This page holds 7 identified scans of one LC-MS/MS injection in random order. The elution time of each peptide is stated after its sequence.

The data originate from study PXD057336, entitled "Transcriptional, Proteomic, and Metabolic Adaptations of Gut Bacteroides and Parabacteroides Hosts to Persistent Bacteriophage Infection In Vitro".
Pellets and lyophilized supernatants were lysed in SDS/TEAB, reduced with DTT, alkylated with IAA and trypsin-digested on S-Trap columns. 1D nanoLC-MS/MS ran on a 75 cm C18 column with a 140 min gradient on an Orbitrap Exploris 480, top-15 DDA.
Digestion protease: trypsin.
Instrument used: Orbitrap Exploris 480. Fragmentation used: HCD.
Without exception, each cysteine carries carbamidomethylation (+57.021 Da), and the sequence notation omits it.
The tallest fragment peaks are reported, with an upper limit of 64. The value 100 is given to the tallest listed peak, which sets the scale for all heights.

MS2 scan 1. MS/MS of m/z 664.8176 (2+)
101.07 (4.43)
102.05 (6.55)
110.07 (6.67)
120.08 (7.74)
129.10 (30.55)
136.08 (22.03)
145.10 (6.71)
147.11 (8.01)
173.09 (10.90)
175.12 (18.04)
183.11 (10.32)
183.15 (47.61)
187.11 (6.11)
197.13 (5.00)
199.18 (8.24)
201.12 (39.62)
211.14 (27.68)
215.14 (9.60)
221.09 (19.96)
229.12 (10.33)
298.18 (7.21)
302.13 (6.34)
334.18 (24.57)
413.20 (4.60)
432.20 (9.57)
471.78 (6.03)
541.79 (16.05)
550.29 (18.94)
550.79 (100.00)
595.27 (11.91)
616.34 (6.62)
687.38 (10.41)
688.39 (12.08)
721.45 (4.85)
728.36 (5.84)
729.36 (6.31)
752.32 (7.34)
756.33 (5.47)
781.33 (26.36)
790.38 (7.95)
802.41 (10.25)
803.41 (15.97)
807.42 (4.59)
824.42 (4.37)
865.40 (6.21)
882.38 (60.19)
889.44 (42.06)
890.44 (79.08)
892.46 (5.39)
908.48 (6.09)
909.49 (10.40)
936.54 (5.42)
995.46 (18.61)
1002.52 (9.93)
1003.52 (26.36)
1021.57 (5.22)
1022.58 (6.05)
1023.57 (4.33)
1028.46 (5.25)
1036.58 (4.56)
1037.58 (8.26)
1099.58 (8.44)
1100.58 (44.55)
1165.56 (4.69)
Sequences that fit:
* YGLITGEYPCR - 0.99
Marked peaks: y7 at 882.38, y6 at 781.33, b3 at 334.18, imm(Y) at 136.08, b2 at 221.09, y8 at 995.46, y1 at 175.12, y4 at 595.27, y3 at 432.20, imm(E) at 102.05, y10 at 1165.56
Probably co-isolated: EVPLSDAEQAIR, charge 2, m/z 664.35; its peaks: b2 at 229.12, y5 at 616.34, y6 at 687.38, y7 at 802.41, y8 at 889.44, y9 at 1002.52, y10 at 1099.58
Retention time: 63.4 min

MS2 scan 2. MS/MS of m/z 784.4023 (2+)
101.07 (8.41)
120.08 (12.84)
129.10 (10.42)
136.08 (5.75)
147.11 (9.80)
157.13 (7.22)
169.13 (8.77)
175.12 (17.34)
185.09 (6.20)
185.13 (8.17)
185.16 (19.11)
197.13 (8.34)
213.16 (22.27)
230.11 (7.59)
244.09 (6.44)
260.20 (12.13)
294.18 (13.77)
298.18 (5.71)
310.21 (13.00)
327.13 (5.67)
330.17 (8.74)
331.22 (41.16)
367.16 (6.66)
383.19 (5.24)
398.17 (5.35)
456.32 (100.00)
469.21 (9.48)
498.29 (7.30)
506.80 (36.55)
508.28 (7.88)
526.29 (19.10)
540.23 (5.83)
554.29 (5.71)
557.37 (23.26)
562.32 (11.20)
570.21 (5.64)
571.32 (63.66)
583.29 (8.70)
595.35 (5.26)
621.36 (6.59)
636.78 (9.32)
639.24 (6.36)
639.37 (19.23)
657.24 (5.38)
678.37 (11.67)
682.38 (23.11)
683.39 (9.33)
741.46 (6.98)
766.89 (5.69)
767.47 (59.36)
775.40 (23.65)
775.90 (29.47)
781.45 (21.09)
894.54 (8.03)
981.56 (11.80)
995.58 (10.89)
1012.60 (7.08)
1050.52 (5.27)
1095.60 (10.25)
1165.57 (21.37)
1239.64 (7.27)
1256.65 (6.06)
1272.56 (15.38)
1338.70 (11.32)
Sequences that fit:
* QTNENSIVSTTVFK - 0.99
Marked peaks: precursor-H2O^2 isotope at 775.90, precursor-H2O^2 at 775.40, y6 at 682.38, y7 at 781.45, y2 at 294.18, imm(F) at 120.08, y9 at 981.56, y12 at 1338.70, y1-H2O at 129.10, y10 at 1095.60, y1 at 147.11, a1 at 101.07, y8 at 894.54, b2 at 230.11, b3-NH3 at 327.13, b5-NH3 at 570.21, b6-NH3 at 657.24, y5 at 595.35
Retention time: 63.7 min

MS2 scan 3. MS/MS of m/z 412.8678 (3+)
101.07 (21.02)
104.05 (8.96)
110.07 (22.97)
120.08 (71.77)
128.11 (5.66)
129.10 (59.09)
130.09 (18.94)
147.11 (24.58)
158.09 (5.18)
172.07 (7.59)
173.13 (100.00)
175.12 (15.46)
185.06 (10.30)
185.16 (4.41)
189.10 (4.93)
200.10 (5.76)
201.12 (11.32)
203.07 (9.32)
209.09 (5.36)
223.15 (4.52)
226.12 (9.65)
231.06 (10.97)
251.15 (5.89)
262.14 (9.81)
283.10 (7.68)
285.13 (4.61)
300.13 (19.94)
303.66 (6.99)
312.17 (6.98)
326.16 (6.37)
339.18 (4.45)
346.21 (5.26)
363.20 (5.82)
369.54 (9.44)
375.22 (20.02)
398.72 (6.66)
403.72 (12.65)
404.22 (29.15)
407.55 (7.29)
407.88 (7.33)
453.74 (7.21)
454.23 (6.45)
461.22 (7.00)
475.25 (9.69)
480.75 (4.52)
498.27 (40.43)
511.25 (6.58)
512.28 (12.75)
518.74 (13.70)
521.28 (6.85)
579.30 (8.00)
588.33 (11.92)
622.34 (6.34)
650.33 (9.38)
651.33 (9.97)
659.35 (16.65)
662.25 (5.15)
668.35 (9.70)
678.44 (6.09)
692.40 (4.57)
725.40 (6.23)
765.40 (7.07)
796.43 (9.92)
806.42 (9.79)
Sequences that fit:
* SIDDFFHIDK - 0.99
Marked peaks: a2 at 173.13, imm(F) at 120.08, y1-H2O at 129.10, y1 at 147.11, imm(H) at 110.07, y1-NH3 at 130.09, y5 at 659.35, y8^2 at 518.74, y4 at 512.28, y6^2 at 403.72, b2 at 201.12, y2 at 262.14, y6 at 806.42, y7^2 at 461.22
Probably co-isolated: DKAQAHIEAGAK, charge 3, m/z 413.56; its peaks: y4 at 346.21, y5 at 475.25, y6 at 588.33, y7 at 725.40, y8 at 796.43
Retention time: 79.3 min

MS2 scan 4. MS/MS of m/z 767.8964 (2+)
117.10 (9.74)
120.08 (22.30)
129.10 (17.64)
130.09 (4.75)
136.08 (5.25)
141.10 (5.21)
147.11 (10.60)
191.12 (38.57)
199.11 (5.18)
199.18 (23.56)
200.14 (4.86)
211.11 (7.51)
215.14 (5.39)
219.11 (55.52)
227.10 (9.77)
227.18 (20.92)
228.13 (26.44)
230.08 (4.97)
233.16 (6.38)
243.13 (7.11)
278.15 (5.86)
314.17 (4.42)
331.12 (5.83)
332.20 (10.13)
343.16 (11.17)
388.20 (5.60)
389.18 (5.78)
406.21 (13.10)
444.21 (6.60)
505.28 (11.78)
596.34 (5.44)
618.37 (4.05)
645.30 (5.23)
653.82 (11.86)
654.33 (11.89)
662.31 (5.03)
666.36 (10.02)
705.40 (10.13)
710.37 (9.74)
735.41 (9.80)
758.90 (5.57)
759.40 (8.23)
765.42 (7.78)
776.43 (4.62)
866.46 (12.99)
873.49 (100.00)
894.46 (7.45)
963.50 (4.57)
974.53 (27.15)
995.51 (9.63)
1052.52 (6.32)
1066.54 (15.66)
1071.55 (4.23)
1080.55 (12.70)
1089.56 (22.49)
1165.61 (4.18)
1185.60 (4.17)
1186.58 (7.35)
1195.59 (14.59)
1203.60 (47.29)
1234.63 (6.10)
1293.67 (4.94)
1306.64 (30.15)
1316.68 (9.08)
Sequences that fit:
* AFINDTPASLVQMK - 0.90
Marked peaks: y8 at 873.49, b2 at 219.11, y11 at 1203.60, a2 at 191.12, y9 at 974.53, y10 at 1089.56, imm(F) at 120.08, y1-H2O at 129.10, y3 at 406.21, y4 at 505.28, internal-IND at 343.16, y1 at 147.11, y6 at 705.40, b3 at 332.20, y12 at 1316.68, precursor-H2O^2 isotope at 759.40, y11-NH3 at 1186.58, internal-INDT at 444.21, y2 at 278.15, internal-NDT at 331.12, y3-NH3 at 389.18, y3-H2O at 388.20, precursor-H2O^2 at 758.90, internal-PASLVQ at 596.34, internal-TP at 199.11, b6 at 662.31, internal-ND at 230.08, y1-NH3 at 130.09, y7 at 776.43, y10-H2O at 1071.55, y11-H2O at 1185.60, y5 at 618.37
Probably co-isolated: VQPEWEVFATTAR, charge 2, m/z 767.39; its peaks: b2 at 228.13, y6 at 666.36, y7 at 765.42, y8 at 894.46, y9 at 1080.55, y11 at 1306.64
Retention time: 82.5 min

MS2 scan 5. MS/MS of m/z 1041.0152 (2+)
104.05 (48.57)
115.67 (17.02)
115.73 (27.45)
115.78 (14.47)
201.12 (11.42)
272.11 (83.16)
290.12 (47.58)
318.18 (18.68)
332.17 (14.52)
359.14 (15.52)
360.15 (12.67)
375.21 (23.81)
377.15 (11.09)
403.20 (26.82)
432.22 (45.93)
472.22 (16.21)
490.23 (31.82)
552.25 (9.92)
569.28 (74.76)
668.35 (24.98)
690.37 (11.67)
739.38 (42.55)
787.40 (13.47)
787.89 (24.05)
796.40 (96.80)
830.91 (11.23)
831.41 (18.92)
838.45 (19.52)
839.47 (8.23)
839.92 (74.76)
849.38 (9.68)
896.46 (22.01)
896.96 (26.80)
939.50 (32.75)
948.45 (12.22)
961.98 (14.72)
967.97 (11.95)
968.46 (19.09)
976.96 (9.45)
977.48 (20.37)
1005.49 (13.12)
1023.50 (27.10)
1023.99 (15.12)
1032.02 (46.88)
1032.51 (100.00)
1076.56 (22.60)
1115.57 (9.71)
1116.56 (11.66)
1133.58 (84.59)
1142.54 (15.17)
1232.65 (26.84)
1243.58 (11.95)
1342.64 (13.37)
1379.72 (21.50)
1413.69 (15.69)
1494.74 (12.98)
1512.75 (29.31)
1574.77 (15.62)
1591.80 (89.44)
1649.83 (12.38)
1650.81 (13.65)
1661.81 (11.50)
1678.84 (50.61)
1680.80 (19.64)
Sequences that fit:
* ASMISPDFVGHTVAVHNGNK - 0.99
Marked peaks: precursor-NH3^2 at 1032.51, y15^2 at 796.40, y15 at 1591.80, y11 at 1133.58, b3-H2O at 272.11, y5 at 569.28, y16^2 at 839.92, y16 at 1678.84, imm(M) at 104.05, b3 at 290.12, precursor-H2O^2 at 1032.02, y4 at 432.22, y7 at 739.38, y9 at 939.50, b5 at 490.23, b15 at 1512.75, y12 at 1232.65, b4 at 403.20, y17^2 isotope at 896.96, y6 at 668.35, y15-NH3^2 at 787.89, a4 at 375.21, y10 at 1076.56, y17^2 at 896.46, y13 at 1379.72, y8 at 838.45, b19^2 isotope at 968.46, y16-NH3^2 at 831.41, y3 at 318.18, b5-H2O at 472.22, b14 at 1413.69, y15-NH3 at 1574.77, b11 at 1142.54, y18^2 at 961.98, internal-SMI at 332.17, y15-H2O^2 at 787.40, b13 at 1342.64, y14 at 1494.74, internal-PDF at 360.15, b16 at 1649.83, b9 at 948.45, b19^2 at 967.97, b12 at 1243.58, y13^2 at 690.37, y11-NH3 at 1116.56, y16-NH3 at 1661.81, internal-IS at 201.12, y16-H2O^2 at 830.91, y5-NH3 at 552.25, y11-H2O at 1115.57, b8 at 849.38
Retention time: 58.3 min

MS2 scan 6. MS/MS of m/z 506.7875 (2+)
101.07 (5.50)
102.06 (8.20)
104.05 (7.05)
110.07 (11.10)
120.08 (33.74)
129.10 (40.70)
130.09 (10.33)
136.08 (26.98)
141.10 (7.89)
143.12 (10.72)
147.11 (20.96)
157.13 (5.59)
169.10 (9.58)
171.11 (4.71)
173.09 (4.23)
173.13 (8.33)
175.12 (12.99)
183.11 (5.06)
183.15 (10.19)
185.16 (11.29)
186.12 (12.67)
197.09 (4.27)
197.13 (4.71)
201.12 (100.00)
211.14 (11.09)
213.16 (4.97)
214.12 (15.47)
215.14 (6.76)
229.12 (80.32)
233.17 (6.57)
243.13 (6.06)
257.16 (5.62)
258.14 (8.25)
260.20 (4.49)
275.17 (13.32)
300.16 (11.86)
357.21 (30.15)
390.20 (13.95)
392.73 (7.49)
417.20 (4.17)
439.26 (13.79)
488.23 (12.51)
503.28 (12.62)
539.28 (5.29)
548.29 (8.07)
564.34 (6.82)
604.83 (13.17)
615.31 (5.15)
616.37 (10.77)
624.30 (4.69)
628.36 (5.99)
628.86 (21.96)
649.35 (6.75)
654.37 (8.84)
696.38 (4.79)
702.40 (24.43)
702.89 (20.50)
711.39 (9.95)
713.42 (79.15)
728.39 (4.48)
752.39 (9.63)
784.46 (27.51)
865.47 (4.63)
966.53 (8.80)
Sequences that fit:
* IDAPQEVIK - 0.95
Marked peaks: a2 at 201.12, b2 at 229.12, y6 at 713.42, y1-H2O at 129.10, y6^2 at 357.21, y7 at 784.46, y1 at 147.11, b3 at 300.16, internal-VI-CO at 185.16, y1-NH3 at 130.09, internal-AP at 169.10, imm(E) at 102.06, internal-AP-CO at 141.10, y7^2 at 392.73, imm(Q) at 101.07, internal-VI at 213.16, y2 at 260.20
Probably co-isolated: VNVLETLKEYNAK, charge 3, m/z 507.62; its peaks: b2 at 214.12, y5 at 624.30, y6 at 752.39, y7 at 865.47, y8 at 966.53
Retention time: 68.2 min

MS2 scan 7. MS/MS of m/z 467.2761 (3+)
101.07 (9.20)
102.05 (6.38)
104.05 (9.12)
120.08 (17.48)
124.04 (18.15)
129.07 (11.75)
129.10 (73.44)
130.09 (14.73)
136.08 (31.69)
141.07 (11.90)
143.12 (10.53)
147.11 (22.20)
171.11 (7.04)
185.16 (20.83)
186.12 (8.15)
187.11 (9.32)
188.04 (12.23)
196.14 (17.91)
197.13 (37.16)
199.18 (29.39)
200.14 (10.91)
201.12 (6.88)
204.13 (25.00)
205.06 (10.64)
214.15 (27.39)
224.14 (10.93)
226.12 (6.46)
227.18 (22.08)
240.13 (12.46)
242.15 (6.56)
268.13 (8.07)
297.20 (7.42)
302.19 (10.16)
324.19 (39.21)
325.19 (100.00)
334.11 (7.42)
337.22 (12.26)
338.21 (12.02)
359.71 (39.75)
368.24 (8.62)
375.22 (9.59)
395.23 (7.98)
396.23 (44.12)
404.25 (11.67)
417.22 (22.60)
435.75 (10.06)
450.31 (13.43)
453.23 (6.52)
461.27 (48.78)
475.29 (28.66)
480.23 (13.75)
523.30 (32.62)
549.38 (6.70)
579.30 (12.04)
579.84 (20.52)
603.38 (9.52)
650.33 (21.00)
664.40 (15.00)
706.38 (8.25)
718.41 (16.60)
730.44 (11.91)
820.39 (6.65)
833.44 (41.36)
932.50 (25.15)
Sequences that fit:
* QILLVDDKASIGK - 0.99
Marked peaks: y1-H2O at 129.10, precursor-H2O^3 at 461.27, y8 at 833.44, y7^2 at 359.71, y10^2 at 523.30, internal-IL-CO at 199.18, y5 at 475.29, a2 at 214.15, y9 at 932.50, y2 at 204.13, y8^2 at 417.22, y1 at 147.11, internal-IL at 227.18, y11^2 at 579.84, y7 at 718.41, b6-H2O at 664.40, y1-NH3 at 130.09, b4-H2O at 450.31, b3-H2O at 337.22, b3-NH3 at 338.21, y4 at 404.25, b2-H2O at 224.14, internal-KA at 200.14, internal-IG-CO at 143.12, y6^2 at 302.19, y6 at 603.38, y2-NH3 at 187.11, a1 at 101.07, y2-H2O at 186.12, internal-IG at 171.11, internal-SI at 201.12, b5-H2O at 549.38, b2 at 242.15
Retention time: 58.2 min